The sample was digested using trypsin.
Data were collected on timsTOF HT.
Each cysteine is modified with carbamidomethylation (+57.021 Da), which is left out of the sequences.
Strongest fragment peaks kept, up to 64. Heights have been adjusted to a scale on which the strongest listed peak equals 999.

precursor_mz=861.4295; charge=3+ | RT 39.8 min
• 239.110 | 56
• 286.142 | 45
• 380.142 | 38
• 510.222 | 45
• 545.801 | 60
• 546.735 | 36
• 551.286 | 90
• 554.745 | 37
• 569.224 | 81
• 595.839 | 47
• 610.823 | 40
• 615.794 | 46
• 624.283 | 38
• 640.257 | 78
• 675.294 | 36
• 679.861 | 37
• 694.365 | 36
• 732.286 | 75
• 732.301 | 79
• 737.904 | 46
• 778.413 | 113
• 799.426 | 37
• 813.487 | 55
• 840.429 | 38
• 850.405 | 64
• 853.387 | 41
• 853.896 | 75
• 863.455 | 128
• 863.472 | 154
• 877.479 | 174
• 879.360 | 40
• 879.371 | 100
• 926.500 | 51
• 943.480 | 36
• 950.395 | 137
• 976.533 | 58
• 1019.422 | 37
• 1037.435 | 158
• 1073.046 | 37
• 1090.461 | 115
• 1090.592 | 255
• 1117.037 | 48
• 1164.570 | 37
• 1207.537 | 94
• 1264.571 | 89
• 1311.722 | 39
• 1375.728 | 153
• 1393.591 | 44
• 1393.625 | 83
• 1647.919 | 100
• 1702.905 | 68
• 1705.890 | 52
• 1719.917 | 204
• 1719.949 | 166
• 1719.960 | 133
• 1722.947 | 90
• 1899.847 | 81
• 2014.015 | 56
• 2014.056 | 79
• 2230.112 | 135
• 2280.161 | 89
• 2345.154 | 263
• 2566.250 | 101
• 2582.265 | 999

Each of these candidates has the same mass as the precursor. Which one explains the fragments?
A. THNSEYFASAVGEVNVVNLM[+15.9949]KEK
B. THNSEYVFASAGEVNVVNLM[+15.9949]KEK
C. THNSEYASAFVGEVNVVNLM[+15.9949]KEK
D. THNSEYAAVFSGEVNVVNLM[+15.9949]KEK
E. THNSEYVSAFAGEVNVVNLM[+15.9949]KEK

A.

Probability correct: 0.99
Ion assignments:
- y4, 551.286
- y6 +NL, 778.413
- y7 +V, 877.479
- y8 +V, 976.533
- y9 +N, 1090.592
- y9(2+), 545.801
- y12 +GEV, 1375.728
- y13(2+) +V, 737.904
- y18, 2014.015
- y20 +SE, 2230.112
- b2 +TH, 239.110
- b5 +NSE, 569.224
- b6 +Y, 732.301
- b7 +F, 879.360
- b8 +A, 950.395
- b9 +S, 1037.435
- b10(2+) +A, 554.745
- b11 +V, 1207.537
- b12 +G, 1264.571
- b13 +E, 1393.591
- b16(2+) +VNV, 853.387
- y7-64, 813.487
- y12-64, 1311.722
- y12-17(2+), 679.861
- y21-64, 2280.161
- b9-18, 1019.422
- b9-18(2+), 510.222
- b10-18, 1090.461
- p, 2582.265
- int. VGE, 286.142
- int. SEY, 380.142
- b16(2+) M+1, 853.896